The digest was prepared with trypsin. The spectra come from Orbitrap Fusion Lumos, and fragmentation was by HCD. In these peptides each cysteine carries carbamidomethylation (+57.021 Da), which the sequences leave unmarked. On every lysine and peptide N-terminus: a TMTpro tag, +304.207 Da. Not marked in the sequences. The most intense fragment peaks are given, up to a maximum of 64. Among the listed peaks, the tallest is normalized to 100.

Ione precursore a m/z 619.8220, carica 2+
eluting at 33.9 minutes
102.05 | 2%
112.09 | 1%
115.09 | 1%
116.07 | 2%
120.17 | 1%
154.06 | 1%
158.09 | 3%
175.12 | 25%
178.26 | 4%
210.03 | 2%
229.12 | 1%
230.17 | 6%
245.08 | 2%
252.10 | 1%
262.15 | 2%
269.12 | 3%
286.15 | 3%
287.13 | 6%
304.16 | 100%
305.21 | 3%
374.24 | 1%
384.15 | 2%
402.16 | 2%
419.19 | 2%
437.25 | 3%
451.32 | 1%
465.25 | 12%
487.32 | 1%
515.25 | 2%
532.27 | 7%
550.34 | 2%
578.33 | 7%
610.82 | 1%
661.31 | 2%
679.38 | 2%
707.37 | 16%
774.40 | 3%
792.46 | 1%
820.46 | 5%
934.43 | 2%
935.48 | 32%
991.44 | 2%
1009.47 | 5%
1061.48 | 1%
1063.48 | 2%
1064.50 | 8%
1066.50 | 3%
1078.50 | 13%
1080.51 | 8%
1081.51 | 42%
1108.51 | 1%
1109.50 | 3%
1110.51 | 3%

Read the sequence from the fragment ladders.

The neutral mass is 1237.629 Da for the 2+ precursor at m/z 619.8220.

y ladder, starting at 19.018 for water plus a proton, read from the C-terminus:
y1 175.12: +156.10 = R
y2 304.16: +129.04 = E
y3 419.19: +115.03 = D
y4 532.27: +113.08 = L/I
y5 661.31: +129.04 = E
y6 774.40: +113.09 = L/I
What is left from the last y ion to MH+: 464.24 = C(+57.02) with the terminal +304.21

Take a proton (1.007) as the start and read the b series from the N-terminus:
b1 465.25: +464.24 = C(+57.02) with the terminal +304.21
b2 578.33: +113.08 = L/I
b3 707.37: +129.04 = E
b4 820.46: +113.09 = L/I
b5 935.48: +115.02 = D
Step from the last b ion to MH+ less water: 285.15 = possibly E + R, or V + W (order not shown)

The matching sequence is CIELDER, which has a calculated mass of 1237.630 Da. Telling L from I takes more than these masses.

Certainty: near certain, 99%
Fragment annotation: 102.05 is E immonium; 112.09 is R-NH3 immonium; 158.09 is y1-NH3; 175.12 is y1; 229.12 is int. LD; 245.08 is int. DE; 286.15 is y2-H2O; 287.13 is y2-NH3; 304.16 is y2; 305.21 is intact tag; 402.16 is y3-NH3; 419.19 is y3; 437.25 is a1; 465.25 is b1; 515.25 is y4-NH3; 532.27 is y4; 550.34 is a2; 578.33 is b2; 610.82 is p-H2O++; 661.31 is y5; 679.38 is a3; 707.37 is b3; 774.40 is y6; 792.46 is a4; 820.46 is b4; 935.48 is b5